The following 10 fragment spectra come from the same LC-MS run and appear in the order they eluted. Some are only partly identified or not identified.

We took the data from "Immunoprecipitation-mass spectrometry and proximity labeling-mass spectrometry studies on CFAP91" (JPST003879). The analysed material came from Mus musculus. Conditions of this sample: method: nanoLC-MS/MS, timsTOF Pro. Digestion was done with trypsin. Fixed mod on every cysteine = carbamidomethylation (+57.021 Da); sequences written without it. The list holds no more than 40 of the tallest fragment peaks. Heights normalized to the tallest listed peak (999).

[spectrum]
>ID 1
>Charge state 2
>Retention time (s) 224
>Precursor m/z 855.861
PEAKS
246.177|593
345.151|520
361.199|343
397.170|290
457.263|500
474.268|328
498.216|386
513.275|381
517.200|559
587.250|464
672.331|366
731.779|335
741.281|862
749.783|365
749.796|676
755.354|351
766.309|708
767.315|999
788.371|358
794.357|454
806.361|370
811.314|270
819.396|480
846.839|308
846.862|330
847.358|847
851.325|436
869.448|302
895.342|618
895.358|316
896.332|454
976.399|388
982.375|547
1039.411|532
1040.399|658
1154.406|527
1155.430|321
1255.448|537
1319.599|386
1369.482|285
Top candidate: VIENTDGSEEEM[Oxidation]DAR
Confidence: 90%
Interpreted peaks:
mz,ion
766.309,y6
895.342,y7
982.375,y8
1039.411,y9
1154.406,y10
749.783,y13^2
672.331,b6
741.281,y13-NH3^2
846.862,precursor-H2O^2
847.358,precursor-NH3^2

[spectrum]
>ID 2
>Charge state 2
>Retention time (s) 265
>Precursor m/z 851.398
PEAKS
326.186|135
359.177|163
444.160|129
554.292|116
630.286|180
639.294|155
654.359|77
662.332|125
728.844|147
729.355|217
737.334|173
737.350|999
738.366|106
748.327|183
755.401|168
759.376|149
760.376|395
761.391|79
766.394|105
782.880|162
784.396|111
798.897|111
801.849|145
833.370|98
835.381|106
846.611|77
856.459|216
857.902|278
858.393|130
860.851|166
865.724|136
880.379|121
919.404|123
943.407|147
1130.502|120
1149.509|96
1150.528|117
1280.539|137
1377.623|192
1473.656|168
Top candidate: VEPVETQCPSSQANR
Confidence: 90%
Interpreted peaks:
mz,ion
662.332,y6
759.376,y7
919.404,y8
1473.656,y13
737.334,y13^2
801.849,y14^2
554.292,b5
943.407,b8
1130.502,y10-H2O
630.286,y11-H2O^2

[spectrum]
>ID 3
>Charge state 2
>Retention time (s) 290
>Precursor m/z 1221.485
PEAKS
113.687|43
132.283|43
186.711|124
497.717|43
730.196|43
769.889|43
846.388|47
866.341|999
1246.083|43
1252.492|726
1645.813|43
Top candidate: SPTPSTTSSPCASEADSGEEECR
Confidence: 60%
Close rivals: none of these, probability 40%
Interpreted peaks:
mz,ion
866.341,y7
846.388,b9

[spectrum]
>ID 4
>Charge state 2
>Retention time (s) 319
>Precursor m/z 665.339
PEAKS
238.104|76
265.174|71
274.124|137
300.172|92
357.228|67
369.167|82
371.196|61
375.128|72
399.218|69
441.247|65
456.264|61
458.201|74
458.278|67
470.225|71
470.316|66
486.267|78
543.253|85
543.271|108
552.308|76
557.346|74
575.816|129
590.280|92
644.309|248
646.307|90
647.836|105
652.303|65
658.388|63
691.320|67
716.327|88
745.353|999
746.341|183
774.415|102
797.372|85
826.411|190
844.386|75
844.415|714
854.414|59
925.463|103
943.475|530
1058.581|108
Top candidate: DASLVVTTSGDHK
Confidence: 90%
Interpreted peaks:
mz,ion
543.253,y5
644.309,y6
745.353,y7
844.415,y8
943.475,y9
826.411,y8-H2O
925.463,y9-H2O

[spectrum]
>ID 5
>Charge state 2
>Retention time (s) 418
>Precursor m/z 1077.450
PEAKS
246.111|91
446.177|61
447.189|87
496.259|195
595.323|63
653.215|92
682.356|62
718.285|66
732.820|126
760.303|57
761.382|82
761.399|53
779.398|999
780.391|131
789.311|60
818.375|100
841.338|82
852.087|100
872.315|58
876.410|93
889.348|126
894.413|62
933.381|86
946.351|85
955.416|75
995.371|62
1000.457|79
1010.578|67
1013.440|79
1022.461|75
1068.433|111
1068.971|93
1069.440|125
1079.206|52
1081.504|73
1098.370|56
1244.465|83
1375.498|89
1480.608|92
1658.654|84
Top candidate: MNAENNNTGEGQDPSVFSDK
Confidence: 90%
Interpreted peaks:
mz,ion
779.398,y7
894.413,y8
1022.461,y9
446.177,b4
889.348,b8
946.351,b9
1375.498,b13
1658.654,b16
761.382,y7-H2O
876.410,y8-H2O
872.315,b8-NH3
1068.433,precursor-H2O^2

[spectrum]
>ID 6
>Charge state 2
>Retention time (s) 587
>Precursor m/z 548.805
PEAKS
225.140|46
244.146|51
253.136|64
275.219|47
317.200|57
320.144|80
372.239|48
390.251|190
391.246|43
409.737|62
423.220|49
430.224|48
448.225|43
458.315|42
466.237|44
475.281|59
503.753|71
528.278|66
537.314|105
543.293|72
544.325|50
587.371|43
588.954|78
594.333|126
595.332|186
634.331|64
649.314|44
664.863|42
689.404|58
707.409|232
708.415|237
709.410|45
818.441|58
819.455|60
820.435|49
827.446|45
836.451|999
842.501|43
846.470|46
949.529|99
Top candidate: FIEIGFDKK
Confidence: 99%
Interpreted peaks:
mz,ion
537.314,y4
594.333,y5
707.409,y6
836.451,y7
949.529,y8
689.404,y6-H2O
818.441,y7-H2O

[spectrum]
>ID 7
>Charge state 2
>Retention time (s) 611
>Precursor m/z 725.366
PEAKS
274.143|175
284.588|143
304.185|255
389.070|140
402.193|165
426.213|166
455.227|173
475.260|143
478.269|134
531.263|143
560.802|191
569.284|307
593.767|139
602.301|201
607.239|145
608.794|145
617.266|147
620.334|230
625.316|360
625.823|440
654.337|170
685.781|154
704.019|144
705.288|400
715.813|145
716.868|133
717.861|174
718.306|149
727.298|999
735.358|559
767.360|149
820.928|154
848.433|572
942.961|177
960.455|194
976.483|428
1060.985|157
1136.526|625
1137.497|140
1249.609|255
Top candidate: SIICQIDTVEGSK
Confidence: 99%
Interpreted peaks:
mz,ion
620.334,y6
735.358,y7
848.433,y8
976.483,y9
1136.526,y10
1249.609,y11
625.316,y11^2
602.301,b5
274.143,y3-NH3
402.193,y4-H2O
625.823,y11^2 isotope

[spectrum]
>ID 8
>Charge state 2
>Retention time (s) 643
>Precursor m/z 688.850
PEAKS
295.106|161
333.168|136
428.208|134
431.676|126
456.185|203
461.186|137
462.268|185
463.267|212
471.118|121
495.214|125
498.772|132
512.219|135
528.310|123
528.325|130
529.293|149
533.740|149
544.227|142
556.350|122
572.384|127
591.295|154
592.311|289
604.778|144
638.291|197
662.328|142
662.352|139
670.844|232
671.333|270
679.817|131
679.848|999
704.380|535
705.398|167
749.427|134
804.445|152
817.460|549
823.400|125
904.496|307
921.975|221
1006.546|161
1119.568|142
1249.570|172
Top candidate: QENTSLLESLDK
Confidence: 90%
Interpreted peaks:
mz,ion
591.295,y5
704.380,y6
817.460,y7
904.496,y8
1119.568,y10
679.848,precursor-H2O^2

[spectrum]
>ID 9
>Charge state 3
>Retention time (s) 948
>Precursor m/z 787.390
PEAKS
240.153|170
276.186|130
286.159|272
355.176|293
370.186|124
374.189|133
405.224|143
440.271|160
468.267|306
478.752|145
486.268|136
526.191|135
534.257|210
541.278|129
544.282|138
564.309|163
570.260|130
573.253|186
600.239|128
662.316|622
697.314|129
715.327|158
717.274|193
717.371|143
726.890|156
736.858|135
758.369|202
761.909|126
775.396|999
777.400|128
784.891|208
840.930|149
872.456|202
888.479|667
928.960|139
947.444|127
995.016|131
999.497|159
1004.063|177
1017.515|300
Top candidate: DVASLGSQLQDTQELLQEETR
Confidence: 90%
Interpreted peaks:
mz,ion
534.257,y4
662.316,y5
775.396,y6
888.479,y7
1017.515,y8
758.369,b8
999.497,b10
736.858,y12-NH3^2
928.960,y16-H2O^2

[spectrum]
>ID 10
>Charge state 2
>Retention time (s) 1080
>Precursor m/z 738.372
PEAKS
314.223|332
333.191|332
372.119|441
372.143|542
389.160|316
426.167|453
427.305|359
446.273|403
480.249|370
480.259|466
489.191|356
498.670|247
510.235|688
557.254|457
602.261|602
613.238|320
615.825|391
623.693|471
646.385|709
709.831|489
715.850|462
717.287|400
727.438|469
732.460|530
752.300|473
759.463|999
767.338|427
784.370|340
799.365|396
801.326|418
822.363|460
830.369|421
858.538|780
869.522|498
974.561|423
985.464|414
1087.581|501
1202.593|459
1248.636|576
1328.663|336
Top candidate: FQGHSCLSLWLK
Confidence: 90%
Interpreted peaks:
mz,ion
446.273,y3
646.385,y5
759.463,y6
1328.663,y11
557.254,b5
717.287,b6
830.369,b7